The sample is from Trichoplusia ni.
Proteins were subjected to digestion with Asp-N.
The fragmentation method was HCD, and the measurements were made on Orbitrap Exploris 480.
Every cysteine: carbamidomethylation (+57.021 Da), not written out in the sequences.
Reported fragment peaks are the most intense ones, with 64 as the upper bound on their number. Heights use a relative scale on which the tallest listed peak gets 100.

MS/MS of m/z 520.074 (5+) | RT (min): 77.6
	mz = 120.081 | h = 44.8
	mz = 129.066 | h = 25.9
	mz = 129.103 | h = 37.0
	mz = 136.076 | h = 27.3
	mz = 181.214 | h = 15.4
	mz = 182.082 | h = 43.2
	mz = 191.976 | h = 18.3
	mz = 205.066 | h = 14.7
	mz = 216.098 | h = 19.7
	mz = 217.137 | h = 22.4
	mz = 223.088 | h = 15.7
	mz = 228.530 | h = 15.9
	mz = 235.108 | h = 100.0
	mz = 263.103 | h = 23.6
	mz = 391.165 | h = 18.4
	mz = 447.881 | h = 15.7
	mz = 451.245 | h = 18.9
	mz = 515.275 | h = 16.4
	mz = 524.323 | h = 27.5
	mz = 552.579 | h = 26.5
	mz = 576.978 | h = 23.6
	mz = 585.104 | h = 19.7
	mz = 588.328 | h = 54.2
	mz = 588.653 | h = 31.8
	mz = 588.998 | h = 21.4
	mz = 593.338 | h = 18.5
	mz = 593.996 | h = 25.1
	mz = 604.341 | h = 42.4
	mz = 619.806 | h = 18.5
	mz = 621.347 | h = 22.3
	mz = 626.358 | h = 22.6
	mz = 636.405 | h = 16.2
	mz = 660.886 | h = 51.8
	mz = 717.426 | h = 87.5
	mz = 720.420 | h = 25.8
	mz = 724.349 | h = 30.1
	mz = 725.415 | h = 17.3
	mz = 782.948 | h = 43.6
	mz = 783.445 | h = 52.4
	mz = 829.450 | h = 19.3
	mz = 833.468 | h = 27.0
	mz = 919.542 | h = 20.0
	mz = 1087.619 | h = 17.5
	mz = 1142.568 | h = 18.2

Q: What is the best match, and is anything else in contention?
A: {"DFQQGQINTMLLCKAKKARAQF": "99%"}

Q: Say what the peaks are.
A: 120.081 Imm-F, 216.098 int. NT, 235.108 a2, 263.103 b2, 391.165 b3, 524.323 y9^2, 593.996 y15^3, 604.341 y10^2, 660.886 y11^2, 717.426 y12^2, 720.420 y6, 782.948 y13^2, 783.445 y13^2 isotope, 833.468 y14^2, 919.542 y8

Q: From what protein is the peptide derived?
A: Methyl-CpG-binding domain protein 3 isoform X1 (LOC113503588, A0A7E5WKY0), residues 70 to 91.

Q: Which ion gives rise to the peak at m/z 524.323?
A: At m/z 524.323: y9^2, corresponding to the last 9 residues (KAKKARAQF), charge 2+.

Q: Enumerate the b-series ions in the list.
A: b2 and b3.

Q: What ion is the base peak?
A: That peak, m/z 235.108, is a2: the first 2 residues (DF), charge 1+, minus CO.